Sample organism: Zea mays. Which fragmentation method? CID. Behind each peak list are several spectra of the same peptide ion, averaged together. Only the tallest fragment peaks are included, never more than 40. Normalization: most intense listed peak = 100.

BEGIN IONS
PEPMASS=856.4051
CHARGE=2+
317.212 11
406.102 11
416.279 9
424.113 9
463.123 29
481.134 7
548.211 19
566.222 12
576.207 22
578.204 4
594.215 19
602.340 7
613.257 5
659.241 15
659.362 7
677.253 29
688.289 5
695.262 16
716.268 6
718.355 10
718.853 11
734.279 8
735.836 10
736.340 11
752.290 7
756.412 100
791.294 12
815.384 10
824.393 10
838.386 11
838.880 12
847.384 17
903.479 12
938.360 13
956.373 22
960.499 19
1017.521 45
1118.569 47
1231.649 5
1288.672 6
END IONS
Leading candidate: EM(+15.99)M(+15.99)GLTGGFPGGEVGLK
Conf.: secure
Monoisotopic mass: 1710.7957 Da | Share of listed intensity explained: 84% | Bonds covered: 12 of 16
Ion assignments: y3 at 317.212, b3-H2O at 406.102, y4 at 416.279, b3 at 424.113, b4-H2O at 463.123, b4 at 481.134, a5 at 566.222, b5-H2O at 576.207, b5 at 594.215, y6 at 602.340, y7 at 659.362, b6-H2O at 677.253, b7-CH4SO at 688.289, b6 at 695.262, y15(2+) at 718.355, y15(2+) 13C at 718.853, b7-H2O at 734.279, b7 at 752.290, y8 at 756.412, b8-H2O at 791.294, precursor-CH4SO(2+) at 824.393, precursor-H2O(2+) at 847.384, y9 at 903.479, b9-H2O at 938.360, b9 at 956.373, y10 at 960.499, y11 at 1017.521, y12 at 1118.569, y13 at 1231.649, y14 at 1288.672